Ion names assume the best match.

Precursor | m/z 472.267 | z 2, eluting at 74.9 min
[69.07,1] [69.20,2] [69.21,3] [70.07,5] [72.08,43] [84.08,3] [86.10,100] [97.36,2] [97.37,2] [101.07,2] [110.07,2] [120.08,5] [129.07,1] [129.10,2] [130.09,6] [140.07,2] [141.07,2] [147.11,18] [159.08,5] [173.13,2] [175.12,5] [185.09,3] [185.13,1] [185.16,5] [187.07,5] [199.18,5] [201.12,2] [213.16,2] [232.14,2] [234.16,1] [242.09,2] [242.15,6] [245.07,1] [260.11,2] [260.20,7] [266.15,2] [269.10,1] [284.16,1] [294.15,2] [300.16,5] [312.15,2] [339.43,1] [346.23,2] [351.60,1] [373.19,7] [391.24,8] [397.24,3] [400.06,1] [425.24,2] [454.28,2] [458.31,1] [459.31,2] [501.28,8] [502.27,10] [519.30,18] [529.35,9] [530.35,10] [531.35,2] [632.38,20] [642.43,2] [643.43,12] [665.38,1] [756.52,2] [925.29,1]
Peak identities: 147.11 -> y1, 260.20 -> y2, 391.24 -> y3, 519.30 -> y4, 632.38 -> y5, 312.15 -> b3, 425.24 -> b4, 129.10 -> y1-H2O, 130.09 -> y1-NH3, 501.28 -> y4-H2O, 502.27 -> y4-NH3, 294.15 -> b3-H2O, 185.09 -> a2, 284.16 -> a3, 397.24 -> a4, 173.13 -> internal TV-CO, 185.16 -> internal VI-CO, 201.12 -> internal TV, 213.16 -> internal VI, 242.15 -> internal IQ, 260.11 -> internal QM, 373.19 -> internal IQM, 72.08 -> Imm-V, 84.08 -> Imm-K-NH3, 86.10 -> Imm-L/I, 101.07 -> Imm-Q
Candidate: (-17.03)-QTVIQMLK
Chance of being right: 0.99
Modifications: cyclisation to pyroglutamate on the N-terminus
Formula: C42H74N10O12S
Theoretical neutral mass: 942.5208 Da
Explained intensity: 71%
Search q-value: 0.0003
From protein: Branched-chain-amino-acid aminotransferase (ilvE, A1B595)
Protein positions: 221-228
Neutral mass: 942.519 Da

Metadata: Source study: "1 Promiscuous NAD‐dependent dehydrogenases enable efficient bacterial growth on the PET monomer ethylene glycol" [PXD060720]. The origin of the sample is Paracoccus denitrificans SD1. Sample conditions: material: cells. For digestion, trypsin was used. Fragmentation by HCD; spectra measured on Orbitrap Exploris 480.